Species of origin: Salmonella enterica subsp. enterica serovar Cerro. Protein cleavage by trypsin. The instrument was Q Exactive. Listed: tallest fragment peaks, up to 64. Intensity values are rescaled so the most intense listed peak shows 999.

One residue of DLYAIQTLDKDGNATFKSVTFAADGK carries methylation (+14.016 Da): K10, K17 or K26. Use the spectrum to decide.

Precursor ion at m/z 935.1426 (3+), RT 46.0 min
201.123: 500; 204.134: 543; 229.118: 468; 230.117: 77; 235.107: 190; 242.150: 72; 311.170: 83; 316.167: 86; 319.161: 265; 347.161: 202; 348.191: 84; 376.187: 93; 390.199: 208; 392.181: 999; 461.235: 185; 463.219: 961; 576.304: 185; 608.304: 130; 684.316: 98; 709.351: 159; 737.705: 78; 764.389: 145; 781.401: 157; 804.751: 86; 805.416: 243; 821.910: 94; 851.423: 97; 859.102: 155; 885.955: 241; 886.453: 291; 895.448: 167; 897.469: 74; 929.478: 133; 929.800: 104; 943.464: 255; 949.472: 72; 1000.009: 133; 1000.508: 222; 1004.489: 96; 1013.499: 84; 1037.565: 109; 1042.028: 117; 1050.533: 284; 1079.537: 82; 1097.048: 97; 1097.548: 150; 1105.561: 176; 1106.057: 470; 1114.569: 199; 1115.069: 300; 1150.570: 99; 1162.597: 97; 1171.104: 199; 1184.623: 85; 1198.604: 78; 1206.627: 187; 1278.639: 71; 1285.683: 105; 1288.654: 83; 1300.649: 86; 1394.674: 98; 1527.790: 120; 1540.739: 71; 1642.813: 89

It is on K17, making the peptide DLYAIQTLDKDGNATFK(me)SVTFAADGK. The evidence from y15²⁺ at 764.389, y10 at 1037.565 and y15 at 1527.790 fits K17 and not K10. The modification must be on K17, not on K26, to fit y2 at 204.134, y3 at 319.161 and y4 at 390.199.

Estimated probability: 90%
Assignments:
204.134: y2
319.161: y3
390.199: y4
461.235: y5
608.304: y6
709.351: y7
895.448: y9
1037.565: y10
1184.623: y11
1285.683: y12
1527.790: y15
764.389: y15²⁺
1642.813: y16
821.910: y16²⁺
885.955: y17²⁺
943.464: y18²⁺
1000.009: y19²⁺
1050.533: y20²⁺
1114.569: y21²⁺
1171.104: y22²⁺
1206.627: y23²⁺
804.751: y23³⁺
859.102: y24³⁺
229.118: b2
392.181: b3
463.219: b4
576.304: b5
805.416: b7
1300.649: b24²⁺
1042.028: y20-NH3²⁺
1105.561: y21-H2O²⁺
1106.057: y21-NH3²⁺
1162.597: y22-NH3²⁺
1198.604: b22-H2O²⁺
201.123: a2
929.478: precursor-NH3³⁺
235.107: YA internal
242.150: IQ internal
348.191: LYA internal
886.453: y17²⁺ isotope
1000.508: y19²⁺ isotope
1115.069: y21²⁺ isotope